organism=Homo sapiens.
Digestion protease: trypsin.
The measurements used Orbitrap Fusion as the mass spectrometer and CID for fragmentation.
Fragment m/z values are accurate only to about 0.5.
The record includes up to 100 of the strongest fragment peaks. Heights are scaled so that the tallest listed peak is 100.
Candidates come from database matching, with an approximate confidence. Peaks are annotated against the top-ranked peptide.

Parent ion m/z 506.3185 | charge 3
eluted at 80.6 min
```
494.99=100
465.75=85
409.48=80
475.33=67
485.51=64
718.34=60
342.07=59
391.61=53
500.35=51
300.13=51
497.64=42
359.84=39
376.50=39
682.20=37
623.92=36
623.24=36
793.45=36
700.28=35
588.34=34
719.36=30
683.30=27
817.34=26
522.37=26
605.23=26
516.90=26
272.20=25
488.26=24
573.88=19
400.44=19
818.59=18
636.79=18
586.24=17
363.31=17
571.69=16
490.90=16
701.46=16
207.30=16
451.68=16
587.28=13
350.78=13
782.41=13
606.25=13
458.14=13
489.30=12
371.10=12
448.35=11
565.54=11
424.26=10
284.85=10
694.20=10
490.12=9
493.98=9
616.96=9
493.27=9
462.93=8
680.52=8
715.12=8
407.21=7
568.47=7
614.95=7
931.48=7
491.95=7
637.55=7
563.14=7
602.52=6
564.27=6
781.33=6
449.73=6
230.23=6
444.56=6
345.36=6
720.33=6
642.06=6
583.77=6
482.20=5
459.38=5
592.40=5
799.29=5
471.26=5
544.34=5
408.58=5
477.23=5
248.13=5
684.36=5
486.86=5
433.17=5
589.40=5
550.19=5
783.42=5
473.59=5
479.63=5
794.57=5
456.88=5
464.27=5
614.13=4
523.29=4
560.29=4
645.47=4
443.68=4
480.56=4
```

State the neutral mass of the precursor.
Multiplying (m/z − 1.00728) by 3 gives a neutral mass of 1515.934 Da.

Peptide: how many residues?
Its length is 9 residues.

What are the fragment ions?
y_8++	465.75
b_3++	409.48
b_2	718.34
precursor-H2O+++	500.35
b_2++	359.84
y_6	700.28
b_2 iso1	719.36
b_3	817.34
y_7++	400.44
y_5	586.24
y_6 iso1	701.46
y_6++	350.78
y_4	458.14
b_4	931.48

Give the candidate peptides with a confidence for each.
[TMT6plex]-K[TMT6plex]MVNQLAVR (95%)

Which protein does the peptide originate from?
Transmembrane protein 17 (TMEM17, Q86X19), residues 164 to 172.

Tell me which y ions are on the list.
y4, y5, y6, y7 and y8.

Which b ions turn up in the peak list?
b2, b3 and b4.

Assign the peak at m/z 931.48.
The m/z 931.48 peak is b_4, meaning the first 4 residues (KMVN), charge 1+.